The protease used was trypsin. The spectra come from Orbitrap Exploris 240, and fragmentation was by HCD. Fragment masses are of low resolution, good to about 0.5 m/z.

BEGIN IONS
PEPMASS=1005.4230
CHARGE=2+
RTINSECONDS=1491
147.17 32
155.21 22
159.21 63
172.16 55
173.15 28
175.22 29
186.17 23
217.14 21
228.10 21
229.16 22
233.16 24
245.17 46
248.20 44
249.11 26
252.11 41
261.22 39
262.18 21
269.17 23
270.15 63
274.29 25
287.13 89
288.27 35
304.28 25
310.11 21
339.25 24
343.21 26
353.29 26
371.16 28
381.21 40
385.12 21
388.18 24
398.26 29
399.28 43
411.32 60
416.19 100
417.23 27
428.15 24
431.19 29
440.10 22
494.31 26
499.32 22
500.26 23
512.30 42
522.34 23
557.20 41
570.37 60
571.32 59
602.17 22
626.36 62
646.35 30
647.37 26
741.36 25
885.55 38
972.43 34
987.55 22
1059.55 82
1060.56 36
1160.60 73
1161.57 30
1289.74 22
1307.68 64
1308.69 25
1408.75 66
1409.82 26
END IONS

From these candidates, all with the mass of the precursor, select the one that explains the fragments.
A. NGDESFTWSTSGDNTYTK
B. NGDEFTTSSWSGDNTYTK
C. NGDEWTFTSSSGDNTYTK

Option C, NGDEWTFTSSSGDNTYTK.

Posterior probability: 0.99
Ions assigned: 147.17 is y1, 248.20 is y2, 411.32 is y3, 512.30 is y4, 626.36 is y5, 741.36 is y6, 885.55 is y8, 972.43 is y9, 1059.55 is y10, 1160.60 is y11, 1307.68 is y12, 1408.75 is y13, 172.16 is b2, 287.13 is b3, 416.19 is b4, 602.17 is b5, 494.31 is y4-H2O, 1289.74 is y12-H2O, 155.21 is b2-NH3, 269.17 is b3-H2O, 270.15 is b3-NH3, 398.26 is b4-H2O, 399.28 is b4-NH3, 388.18 is a4, 159.21 is W immonium, 417.23 is b4 iso1, 1060.56 is y10 iso1, 1161.57 is y11 iso1, 1308.69 is y12 iso1, 1409.82 is y13 iso1